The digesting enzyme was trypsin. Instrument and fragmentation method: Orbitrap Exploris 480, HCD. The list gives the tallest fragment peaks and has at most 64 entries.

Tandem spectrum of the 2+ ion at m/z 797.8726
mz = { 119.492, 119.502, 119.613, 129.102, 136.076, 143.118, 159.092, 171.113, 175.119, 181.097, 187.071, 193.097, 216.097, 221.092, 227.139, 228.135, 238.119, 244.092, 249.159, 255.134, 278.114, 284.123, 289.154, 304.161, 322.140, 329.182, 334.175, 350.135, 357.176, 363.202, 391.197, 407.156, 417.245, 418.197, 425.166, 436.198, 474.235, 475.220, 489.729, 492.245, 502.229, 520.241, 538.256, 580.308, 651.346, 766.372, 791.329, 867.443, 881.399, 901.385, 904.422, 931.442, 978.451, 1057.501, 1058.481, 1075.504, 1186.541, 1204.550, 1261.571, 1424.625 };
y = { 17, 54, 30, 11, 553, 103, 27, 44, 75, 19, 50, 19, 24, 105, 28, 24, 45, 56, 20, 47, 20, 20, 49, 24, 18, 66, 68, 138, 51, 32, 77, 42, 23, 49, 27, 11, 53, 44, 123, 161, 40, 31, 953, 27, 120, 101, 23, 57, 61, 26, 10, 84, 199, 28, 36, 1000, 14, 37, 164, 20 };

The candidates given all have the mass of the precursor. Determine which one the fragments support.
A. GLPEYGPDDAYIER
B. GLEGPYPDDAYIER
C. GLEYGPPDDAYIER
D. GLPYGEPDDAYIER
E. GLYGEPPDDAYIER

E.

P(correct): 0.99
Peaks accounted for:
136.076	Imm-Y
143.118	a2
171.113	b2
175.119	y1
187.071	GE internal
193.097	YG-CO internal
221.092	YG internal
284.123	GEP internal
304.161	y2
334.175	b3
350.135	YGE internal
363.202	a4
391.197	b4
417.245	y3
425.166	PPDD internal
489.729	y8^2+
492.245	a5
502.229	b5-H2O
520.241	b5
538.256	y9^2+
580.308	y4
651.346	y5
766.372	y6
881.399	y7
978.451	y8
1057.501	y9-H2O
1058.481	y9-NH3
1075.504	y9
1186.541	y10-H2O
1204.550	y10
1261.571	y11
1424.625	y12